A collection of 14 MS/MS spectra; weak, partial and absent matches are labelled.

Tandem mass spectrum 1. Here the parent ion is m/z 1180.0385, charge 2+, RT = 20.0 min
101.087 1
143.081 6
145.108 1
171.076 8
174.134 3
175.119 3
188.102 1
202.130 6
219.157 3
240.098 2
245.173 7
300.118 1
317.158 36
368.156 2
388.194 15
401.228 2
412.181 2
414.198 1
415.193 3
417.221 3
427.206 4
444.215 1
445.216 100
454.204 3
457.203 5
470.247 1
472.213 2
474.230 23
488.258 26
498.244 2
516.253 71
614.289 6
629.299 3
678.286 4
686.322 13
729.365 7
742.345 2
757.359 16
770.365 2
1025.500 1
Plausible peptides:
  [+144.1021]-GDAGAP[+15.9949]GAP[+15.9949]GSQGAP[+15.9949]GLQGM[+15.9949]P[+15.9949]GER	about even, 40%
  other	about even, 60%
Precursor neutral mass: 2358.062 Da
Fragment matches: 143.081 (int P[+15.9949]G-CO), 145.108 (tag ion), 171.076 (int P[+15.9949]G), 174.134 (a1), 175.119 (y1), 202.130 (b1), 300.118 (int P[+15.9949]GE), 317.158 (b2), 388.194 (b3), 412.181 (int P[+15.9949]GAP[+15.9949]G), 417.221 (a4), 427.206 (b4-H2O), 445.216 (b4), 457.203 (y4-NH3), 474.230 (y4), 488.258 (a5), 498.244 (b5-H2O), 516.253 (b5), 614.289 (y6-CH4SO), 629.299 (b6), 678.286 (y6), 686.322 (b7), 729.365 (a8), 742.345 (y7-CH4SO), 757.359 (b8), 1025.500 (y10-CH4SO)

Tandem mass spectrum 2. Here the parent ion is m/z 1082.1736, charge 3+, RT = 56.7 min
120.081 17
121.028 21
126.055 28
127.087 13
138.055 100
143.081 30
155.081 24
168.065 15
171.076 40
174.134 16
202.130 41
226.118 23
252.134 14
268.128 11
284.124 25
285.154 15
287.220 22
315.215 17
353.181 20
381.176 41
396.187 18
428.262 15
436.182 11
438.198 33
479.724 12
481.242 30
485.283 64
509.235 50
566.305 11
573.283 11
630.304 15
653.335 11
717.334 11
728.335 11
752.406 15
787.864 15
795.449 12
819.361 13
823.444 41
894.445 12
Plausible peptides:
  [+144.1021]-GLP[+15.9949]GPP[+15.9949]GAP[+15.9949]GPQGFQGPPGEP[+15.9949]GEP[+15.9949]GASGP[+15.9949]MGPR	less likely, 30%
  other	more likely than not, 70%
Precursor neutral mass: 3243.499 Da
Fragment matches: 120.081 (immonium F), 174.134 (a1), 202.130 (b1), 252.134 (int GPP), 268.128 (int P[+15.9949]GP), 284.124 (int PGE), 287.220 (a2), 315.215 (b2), 381.176 (int P[+15.9949]GPP[+15.9949]), 396.187 (int P[+15.9949]GPQ), 428.262 (b3), 438.198 (int P[+15.9949]GPP[+15.9949]G), 479.724 (y10^2), 485.283 (b4), 509.235 (int P[+15.9949]GPP[+15.9949]GA), 573.283 (y5), 630.304 (y6), 717.334 (y7), 752.406 (b7), 795.449 (a8), 819.361 (y17^2), 823.444 (b8)

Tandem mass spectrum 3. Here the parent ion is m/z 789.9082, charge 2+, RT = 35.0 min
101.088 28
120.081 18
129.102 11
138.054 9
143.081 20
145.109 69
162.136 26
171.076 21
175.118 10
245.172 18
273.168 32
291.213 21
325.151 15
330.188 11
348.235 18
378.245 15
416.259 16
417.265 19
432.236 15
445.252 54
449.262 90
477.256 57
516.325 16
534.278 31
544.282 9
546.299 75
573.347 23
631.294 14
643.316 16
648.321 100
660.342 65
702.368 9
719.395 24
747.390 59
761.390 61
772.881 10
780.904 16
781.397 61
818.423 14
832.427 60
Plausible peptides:
  [+144.1021]-QGFGNVATNTD[-18.0106]GK[+144.1021]	highly likely, 90%
Modified residues: an iTRAQ 4-plex tag on the N-terminus, dehydration on D11 and an iTRAQ 4-plex tag on K13
Calculated mass: 1577.8042 Da
Source protein: Fibrinogen beta chain (FGB, P02675)
Precursor neutral mass: 1577.802 Da
Order not shown by the fragments: none
Fragment matches: 120.081 (immonium F), 145.109 (tag ion), 245.172 (a1), 273.168 (b1), 291.213 (y1), 330.188 (b2), 348.235 (y2), 445.252 (y3), 449.262 (a3), 477.256 (b3), 534.278 (b4), 546.299 (y4), 631.294 (b5-NH3), 643.316 (y5-NH3), 648.321 (b5), 660.342 (y5), 719.395 (a6), 747.390 (b6), 761.390 (y6), 780.904 (p-H2O^2), 781.397 (p-NH3^2), 818.423 (b7), 832.427 (y7)

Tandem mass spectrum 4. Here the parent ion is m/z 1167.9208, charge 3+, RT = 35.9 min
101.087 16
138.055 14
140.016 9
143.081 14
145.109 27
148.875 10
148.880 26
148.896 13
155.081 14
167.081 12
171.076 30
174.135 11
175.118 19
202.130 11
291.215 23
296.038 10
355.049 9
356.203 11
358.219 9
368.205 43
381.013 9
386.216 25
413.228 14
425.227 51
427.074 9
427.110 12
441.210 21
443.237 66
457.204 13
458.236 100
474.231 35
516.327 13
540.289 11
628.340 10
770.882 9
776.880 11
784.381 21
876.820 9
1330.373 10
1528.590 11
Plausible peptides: no reliable match
Precursor neutral mass: 3500.741 Da

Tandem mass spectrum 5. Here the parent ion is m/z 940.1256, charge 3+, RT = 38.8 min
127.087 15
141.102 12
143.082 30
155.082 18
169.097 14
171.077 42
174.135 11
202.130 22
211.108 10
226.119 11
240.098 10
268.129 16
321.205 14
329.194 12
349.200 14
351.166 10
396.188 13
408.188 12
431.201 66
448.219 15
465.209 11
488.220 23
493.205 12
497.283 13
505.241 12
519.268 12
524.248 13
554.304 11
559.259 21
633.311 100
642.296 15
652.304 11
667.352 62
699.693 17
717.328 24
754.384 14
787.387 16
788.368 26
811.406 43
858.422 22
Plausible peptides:
  [+144.1021]-GFP[+15.9949]GNPGAP[+15.9949]GSP[+15.9949]GPAGQQGAIGSP[+15.9949]GPAGPR	less likely, 35%
  other	more likely than not, 65%
Precursor neutral mass: 2817.355 Da
Fragment matches: 127.087 (int PG-CO), 141.102 (int PA-CO), 143.082 (int P[+15.9949]G-CO), 155.082 (int PG), 169.097 (int PA), 171.077 (int P[+15.9949]G), 174.135 (a1), 202.130 (b1), 226.119 (int PGA), 268.129 (int P[+15.9949]GP), 321.205 (a2), 329.194 (y3), 349.200 (b2), 396.188 (int PGAP[+15.9949]G), 497.283 (y5), 519.268 (b4), 524.248 (int P[+15.9949]GPAGQ), 554.304 (y6), 633.311 (b5), 667.352 (y7), 754.384 (y8), 787.387 (b7), 811.406 (y9), 858.422 (b8)

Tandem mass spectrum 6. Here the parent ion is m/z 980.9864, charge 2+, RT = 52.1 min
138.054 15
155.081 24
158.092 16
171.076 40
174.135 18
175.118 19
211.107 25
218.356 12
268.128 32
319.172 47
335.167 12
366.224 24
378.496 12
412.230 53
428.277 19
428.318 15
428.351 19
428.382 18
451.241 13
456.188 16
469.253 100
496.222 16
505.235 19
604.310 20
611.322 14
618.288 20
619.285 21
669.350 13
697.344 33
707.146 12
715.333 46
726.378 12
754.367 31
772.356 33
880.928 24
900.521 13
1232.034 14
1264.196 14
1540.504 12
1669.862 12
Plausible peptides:
  [+144.1021]-GPP[+15.9949]GPMGPPGLAGPP[+15.9949]GESGR	more likely than not, 70%
  other	less likely, 30%
Precursor neutral mass: 1959.958 Da
Fragment matches: 155.081 (int GP), 158.092 (y1-NH3), 171.076 (int P[+15.9949]G), 174.135 (a1), 175.118 (y1), 211.107 (int PP[+15.9949]), 268.128 (int PP[+15.9949]G), 319.172 (y3), 412.230 (b3), 451.241 (b4-H2O), 456.188 (int P[+15.9949]GPMG), 469.253 (b4), 496.222 (int PP[+15.9949]GPM), 505.235 (y5), 604.310 (y13^2), 618.288 (y6), 669.350 (a6), 697.344 (b6), 715.333 (y7), 754.367 (b7), 772.356 (y8)

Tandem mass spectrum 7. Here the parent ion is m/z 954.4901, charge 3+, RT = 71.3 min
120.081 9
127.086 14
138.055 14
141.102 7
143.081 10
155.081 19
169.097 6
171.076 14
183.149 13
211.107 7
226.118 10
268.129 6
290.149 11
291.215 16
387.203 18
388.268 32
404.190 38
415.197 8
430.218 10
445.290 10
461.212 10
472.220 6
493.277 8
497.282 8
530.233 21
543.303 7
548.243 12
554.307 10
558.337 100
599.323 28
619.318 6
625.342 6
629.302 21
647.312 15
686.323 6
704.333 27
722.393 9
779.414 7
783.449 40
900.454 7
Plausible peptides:
  [+144.1021]-GSDGSVGPVGPAGPIGSAGPP[+15.9949]GFPGAP[+15.9949]GPK[+144.1021]	less likely, 35%
  other	more likely than not, 65%
Precursor neutral mass: 2860.448 Da
Fragment matches: 120.081 (immonium F), 127.086 (int GP-CO), 141.102 (int PA-CO), 143.081 (int P[+15.9949]G-CO), 155.081 (int GP), 169.097 (int PA), 171.076 (int P[+15.9949]G), 211.107 (int PP[+15.9949]), 226.118 (int GPA), 268.129 (int GPP[+15.9949]), 291.215 (y1), 388.268 (y2), 404.190 (b3), 415.197 (int PP[+15.9949]GF), 445.290 (y3), 461.212 (b4), 472.220 (int P[+15.9949]GFPG), 493.277 (int PAGPIG), 530.233 (b5-H2O), 548.243 (b5), 558.337 (y4), 599.323 (y11^2), 619.318 (y12-NH3^2), 629.302 (b6-H2O), 647.312 (b6), 686.323 (b7-H2O), 704.333 (b7), 783.449 (y7), 900.454 (b9)

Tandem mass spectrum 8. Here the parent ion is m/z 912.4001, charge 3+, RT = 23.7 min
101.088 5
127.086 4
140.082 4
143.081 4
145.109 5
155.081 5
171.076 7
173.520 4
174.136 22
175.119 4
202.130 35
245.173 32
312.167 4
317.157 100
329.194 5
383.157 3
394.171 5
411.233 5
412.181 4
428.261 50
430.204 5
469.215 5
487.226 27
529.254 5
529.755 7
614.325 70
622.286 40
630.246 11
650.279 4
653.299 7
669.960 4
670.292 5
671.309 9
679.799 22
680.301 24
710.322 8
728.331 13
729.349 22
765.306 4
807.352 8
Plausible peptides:
  [+144.1021]-GDP[+15.9949]GPSGPP[+15.9949]GPP[+15.9949]GDDGERGDDGEVGPR	about even, 60%
  other	about even, 40%
Precursor neutral mass: 2734.178 Da
Fragment matches: 127.086 (int GP-CO), 143.081 (int P[+15.9949]G-CO), 145.109 (tag ion), 155.081 (int GP), 171.076 (int P[+15.9949]G), 174.136 (a1), 175.119 (y1), 202.130 (b1), 312.167 (y3-NH3), 317.157 (b2), 329.194 (y3), 383.157 (int DP[+15.9949]GP), 411.233 (y4-NH3), 412.181 (int P[+15.9949]GPSG), 428.261 (y4), 430.204 (b3), 469.215 (b4-H2O), 487.226 (b4), 529.254 (y10^2), 614.325 (y6), 622.286 (y12^2), 653.299 (b6-H2O), 671.309 (b6), 679.799 (y13^2), 680.301 (y13^2 isotope), 710.322 (b7-H2O), 728.331 (b7), 729.349 (y7)

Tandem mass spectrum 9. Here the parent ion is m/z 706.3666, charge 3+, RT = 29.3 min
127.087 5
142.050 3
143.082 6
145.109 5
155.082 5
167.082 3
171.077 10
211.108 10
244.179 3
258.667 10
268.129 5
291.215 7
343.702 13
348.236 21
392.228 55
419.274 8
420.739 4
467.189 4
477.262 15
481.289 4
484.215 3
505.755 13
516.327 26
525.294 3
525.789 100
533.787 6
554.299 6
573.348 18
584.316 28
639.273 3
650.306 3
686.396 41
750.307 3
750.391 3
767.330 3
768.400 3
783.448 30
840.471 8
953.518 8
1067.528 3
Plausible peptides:
  [+144.1021]-VGP[+15.9949]P[+15.9949]GPSGNAGPP[+15.9949]GPP[+15.9949]GPAGK[+144.1021]	more likely than not, 70%
  other	less likely, 30%
Precursor neutral mass: 2116.078 Da
Fragment matches: 127.087 (int GP-CO), 143.082 (int GP[+15.9949]-CO), 145.109 (tag ion), 155.082 (int GP), 171.077 (int GP[+15.9949]), 211.108 (int PP[+15.9949]), 244.179 (b1), 258.667 (y4^2), 268.129 (int P[+15.9949]GP), 291.215 (y1), 343.702 (y6^2), 348.236 (y2), 392.228 (y7^2), 419.274 (y3), 420.739 (y8^2), 477.262 (y9^2), 484.215 (int PSGNAG), 516.327 (y4), 525.789 (y10^2), 554.299 (y11^2), 573.348 (y5), 584.316 (b5), 686.396 (y6), 750.391 (b7-H2O), 768.400 (b7), 783.448 (y7), 840.471 (y8), 953.518 (y9), 1067.528 (b11)

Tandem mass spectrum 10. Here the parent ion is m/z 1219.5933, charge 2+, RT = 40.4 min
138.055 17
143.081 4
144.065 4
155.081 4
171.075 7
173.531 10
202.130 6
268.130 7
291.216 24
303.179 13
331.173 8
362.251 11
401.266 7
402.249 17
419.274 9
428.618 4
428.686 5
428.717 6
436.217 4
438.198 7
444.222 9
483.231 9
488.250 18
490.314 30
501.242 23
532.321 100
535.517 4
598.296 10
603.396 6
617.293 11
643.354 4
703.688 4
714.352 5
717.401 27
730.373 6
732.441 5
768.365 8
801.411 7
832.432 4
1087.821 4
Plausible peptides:
  [+144.1021]-GEP[+15.9949]GPP[+15.9949]GPAGFAGPP[+15.9949]GADGQP[+15.9949]GAK[+144.1021]	more likely than not, 65%
  other	less likely, 35%
Precursor neutral mass: 2437.172 Da
Fragment matches: 143.081 (int P[+15.9949]G-CO), 155.081 (int GP), 171.075 (int P[+15.9949]G), 202.130 (b1), 268.130 (int P[+15.9949]GP), 291.216 (y1), 303.179 (a2), 331.173 (b2), 362.251 (y2), 402.249 (y3-NH3), 419.274 (y3), 436.217 (int PP[+15.9949]GPA), 438.198 (int P[+15.9949]GPP[+15.9949]G), 444.222 (b3), 483.231 (b4-H2O), 501.242 (b4), 532.321 (y4), 598.296 (b5), 643.354 (y5-NH3), 714.352 (y14-H2O^2), 717.401 (y6), 768.365 (b7), 832.432 (y7)

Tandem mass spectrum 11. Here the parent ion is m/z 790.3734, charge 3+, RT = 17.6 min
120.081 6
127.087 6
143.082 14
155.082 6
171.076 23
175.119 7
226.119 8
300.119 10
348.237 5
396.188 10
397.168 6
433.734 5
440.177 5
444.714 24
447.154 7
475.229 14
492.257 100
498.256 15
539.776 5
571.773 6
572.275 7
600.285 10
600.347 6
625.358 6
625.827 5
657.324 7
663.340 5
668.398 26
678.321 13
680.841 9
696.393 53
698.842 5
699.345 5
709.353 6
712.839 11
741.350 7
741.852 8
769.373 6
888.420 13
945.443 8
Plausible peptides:
  [+144.1021]-RGPP[+15.9949]GAP[+15.9949]GEM[+15.9949]GPQGPP[+15.9949]GEP[+15.9949]GFR	more likely than not, 65%
  other	less likely, 35%
Precursor neutral mass: 2368.098 Da
Fragment matches: 120.081 (immonium F), 127.087 (int GP-CO), 143.082 (int P[+15.9949]G-CO), 155.082 (int GP), 171.076 (int P[+15.9949]G), 175.119 (y1), 226.119 (int PQ), 300.119 (int P[+15.9949]GE), 396.188 (y7^2), 433.734 (b8^2), 444.714 (y8^2), 447.154 (int P[+15.9949]GEM[+15.9949]), 475.229 (y4-NH3), 492.257 (y4), 498.256 (b9^2), 571.773 (b10^2), 572.275 (b10^2 isotope), 600.285 (b11^2), 625.358 (b5), 668.398 (a6), 678.321 (y6), 696.393 (b6), 712.839 (b13^2), 741.350 (b14^2), 741.852 (b14^2 isotope), 888.420 (y8), 945.443 (y9)

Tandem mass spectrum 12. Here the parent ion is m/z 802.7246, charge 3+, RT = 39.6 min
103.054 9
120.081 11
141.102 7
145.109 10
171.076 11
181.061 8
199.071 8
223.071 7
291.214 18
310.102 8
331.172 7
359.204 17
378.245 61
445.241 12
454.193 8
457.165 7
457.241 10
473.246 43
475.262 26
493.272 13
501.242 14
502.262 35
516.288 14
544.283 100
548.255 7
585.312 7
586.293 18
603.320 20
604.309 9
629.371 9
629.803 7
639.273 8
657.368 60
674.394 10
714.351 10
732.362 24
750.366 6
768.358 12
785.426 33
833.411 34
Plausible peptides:
  [+144.1021]-VDNALQSGNSQESVTEQD[-18.0106]SK[+144.1021]	highly likely, 85%
  other	less likely, 15%
Modified residues: an iTRAQ 4-plex tag on the N-terminus, dehydration on D18 and an iTRAQ 4-plex tag on K20
Calculated mass: 2405.1550 Da
Precursor neutral mass: 2405.152 Da
Order not shown by the fragments: V1-D2, S7-V14
Fragment matches: 145.109 (tag ion), 291.214 (y1), 359.204 (b2), 378.245 (y2), 473.246 (b3), 475.262 (y3), 516.288 (a4), 544.283 (b4), 585.312 (y4-H2O), 586.293 (y4-NH3), 603.320 (y4), 629.371 (a5), 629.803 (y10-H2O^2), 657.368 (b5), 714.351 (y5-H2O), 732.362 (y5), 785.426 (b6), 833.411 (y6)

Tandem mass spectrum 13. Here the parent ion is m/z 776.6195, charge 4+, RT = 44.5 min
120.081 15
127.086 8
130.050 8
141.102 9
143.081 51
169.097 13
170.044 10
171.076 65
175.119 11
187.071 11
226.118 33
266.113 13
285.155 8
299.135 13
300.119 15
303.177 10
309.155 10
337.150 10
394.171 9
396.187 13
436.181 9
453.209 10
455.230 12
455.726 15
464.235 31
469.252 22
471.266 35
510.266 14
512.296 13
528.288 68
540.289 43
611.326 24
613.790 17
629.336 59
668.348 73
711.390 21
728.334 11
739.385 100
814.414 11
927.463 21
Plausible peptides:
  [+144.1021]-GPP[+15.9949]GAAGAP[+15.9949]GPQGFQGPAGEP[+15.9949]GEP[+15.9949]GQTGPAGAR	less likely, 35%
  other	more likely than not, 65%
Precursor neutral mass: 3102.449 Da
Fragment matches: 120.081 (immonium F), 141.102 (int PA-CO), 143.081 (int AA), 169.097 (int PA), 171.076 (int P[+15.9949]G), 175.119 (y1), 187.071 (int GE), 226.118 (int PQ), 299.135 (int P[+15.9949]GQ), 300.119 (int GEP[+15.9949]), 303.177 (y3), 396.187 (int P[+15.9949]GPQ), 453.209 (int P[+15.9949]GPQG), 455.230 (y10-H2O^2), 455.726 (y10-NH3^2), 464.235 (y10^2), 469.252 (b4), 471.266 (y5), 512.296 (a5), 528.288 (y6), 540.289 (b5), 611.326 (b6), 613.790 (y13^2), 629.336 (y7), 668.348 (b7), 711.390 (a8), 739.385 (b8), 814.414 (y9), 927.463 (y10)

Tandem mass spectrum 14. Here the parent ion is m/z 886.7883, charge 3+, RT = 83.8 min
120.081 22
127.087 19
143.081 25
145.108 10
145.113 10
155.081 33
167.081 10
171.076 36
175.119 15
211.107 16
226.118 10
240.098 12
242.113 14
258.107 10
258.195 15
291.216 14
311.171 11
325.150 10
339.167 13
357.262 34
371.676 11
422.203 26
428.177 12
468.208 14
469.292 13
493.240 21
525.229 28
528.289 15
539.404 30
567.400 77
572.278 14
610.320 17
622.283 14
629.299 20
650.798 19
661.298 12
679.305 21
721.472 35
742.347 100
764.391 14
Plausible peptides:
  [+144.1021]-IVPLPGPP[+15.9949]GAEGLP[+15.9949]GSPGFP[+15.9949]GPQGDR	less likely, 15%
  [+144.1021]-IVPLPGPP[+15.9949]GAEGLPGSP[+15.9949]GFP[+15.9949]GPQGDR	less likely, 15%
  other	more likely than not, 70%
Precursor neutral mass: 2657.343 Da
Fragment matches under the best match: 120.081 (immonium F), 127.087 (int PG-CO), 143.081 (int P[+15.9949]G-CO), 145.108 (tag ion), 155.081 (int PG), 171.076 (int P[+15.9949]G), 175.119 (y1), 211.107 (int PP[+15.9949]), 226.118 (int PQ), 240.098 (int GAE-H2O), 242.113 (int P[+15.9949]GA), 258.107 (int GAE), 258.195 (b1), 325.150 (int GPP[+15.9949]G), 339.167 (int PP[+15.9949]GA), 357.262 (b2), 371.676 (y7^2), 422.203 (int PGPP[+15.9949]G), 428.177 (int P[+15.9949]GAEG), 468.208 (int PP[+15.9949]GAE), 493.240 (int PGPP[+15.9949]GA), 525.229 (int PP[+15.9949]GAEG), 539.404 (a4), 567.400 (b4), 572.278 (y5), 629.299 (y6), 650.798 (y13^2), 721.472 (b6), 742.347 (y7)

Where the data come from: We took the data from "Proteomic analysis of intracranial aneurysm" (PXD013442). The sample comes from Homo sapiens. Pooled tissue disrupted in liquid nitrogen, lysed in 0.5% SDS/100 mM TEAB, BCA assay; serum pooled and depleted with MARS-14 column; iTRAQ labelling; LC-MS/MS on LTQ Orbitrap. The sample: material: brain vessel tissue; groups in itraq mix: control and three intracranial aneurysm subgroups (pooled). Proteins were proteolysed with trypsin. Note that the data were acquired on LTQ Orbitrap with HCD fragmentation.